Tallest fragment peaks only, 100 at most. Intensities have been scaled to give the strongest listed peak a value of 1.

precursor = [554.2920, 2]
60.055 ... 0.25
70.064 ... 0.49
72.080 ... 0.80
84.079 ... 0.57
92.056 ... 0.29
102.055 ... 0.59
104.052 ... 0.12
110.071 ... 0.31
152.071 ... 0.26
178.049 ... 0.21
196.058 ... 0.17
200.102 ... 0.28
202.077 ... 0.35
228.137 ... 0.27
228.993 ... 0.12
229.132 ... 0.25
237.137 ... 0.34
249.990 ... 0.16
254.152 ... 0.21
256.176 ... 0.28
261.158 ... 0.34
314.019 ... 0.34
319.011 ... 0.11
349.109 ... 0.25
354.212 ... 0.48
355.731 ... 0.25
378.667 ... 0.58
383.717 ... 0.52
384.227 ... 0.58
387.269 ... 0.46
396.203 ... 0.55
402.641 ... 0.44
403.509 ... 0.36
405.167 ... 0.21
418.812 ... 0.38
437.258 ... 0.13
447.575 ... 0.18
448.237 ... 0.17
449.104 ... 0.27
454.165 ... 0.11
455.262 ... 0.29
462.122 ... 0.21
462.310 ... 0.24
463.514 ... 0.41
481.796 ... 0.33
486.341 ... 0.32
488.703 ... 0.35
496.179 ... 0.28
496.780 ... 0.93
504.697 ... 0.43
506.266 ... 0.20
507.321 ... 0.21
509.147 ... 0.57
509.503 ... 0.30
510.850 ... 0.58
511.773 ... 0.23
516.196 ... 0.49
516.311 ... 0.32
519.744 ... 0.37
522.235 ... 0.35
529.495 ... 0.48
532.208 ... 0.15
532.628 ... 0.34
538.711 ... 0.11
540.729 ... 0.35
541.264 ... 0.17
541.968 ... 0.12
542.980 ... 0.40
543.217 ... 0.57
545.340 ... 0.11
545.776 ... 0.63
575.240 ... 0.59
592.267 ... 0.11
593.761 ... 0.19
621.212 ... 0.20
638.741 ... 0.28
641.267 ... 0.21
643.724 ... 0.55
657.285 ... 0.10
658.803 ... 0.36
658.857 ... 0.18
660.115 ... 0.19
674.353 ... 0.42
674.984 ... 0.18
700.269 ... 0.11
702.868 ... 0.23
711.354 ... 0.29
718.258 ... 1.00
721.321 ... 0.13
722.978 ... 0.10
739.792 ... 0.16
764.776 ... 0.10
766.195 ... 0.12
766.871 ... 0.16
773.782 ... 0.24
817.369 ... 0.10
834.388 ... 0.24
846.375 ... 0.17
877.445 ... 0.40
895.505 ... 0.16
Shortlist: {"DPEHIELVR": "fairly high, 90%"}
Explained intensity: 17%; Cleavages seen: 5 of 8; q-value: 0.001; Taxon: Haloferax mediterranei; Neutral mass: 1106.569 Da
Explained peaks:
  387.269 y3
  516.311 y4
  895.505 y7
  496.780 y8 2+
  592.267 b5
  721.321 b6
  834.388 b7
  256.176 y2-H2O
  545.776 p-NH3 2+
  70.064 imm(P)
  72.080 imm(V)
  102.055 imm(E)
  110.071 imm(H)

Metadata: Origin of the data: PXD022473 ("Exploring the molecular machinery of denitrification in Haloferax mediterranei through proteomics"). Organism of origin: Haloferax mediterranei ATCC 33500. Experimental condition: strain: R-4 (ATCC 33500); material: membrane fraction (detergent micelles); genotype: wild type; treatment: anaerobic with 50 mM nitrate (denitrifying); time: 6 days anaerobic incubation; medium: 20% salt water with 0.5% yeast extract; extract: Triton X-100 solubilised membrane proteins; method: reversed-phase peptide LC, positive ESI QTOF, Auto MS/MS. Cleavage enzyme: trypsin. MS2 fragmentation method: CID.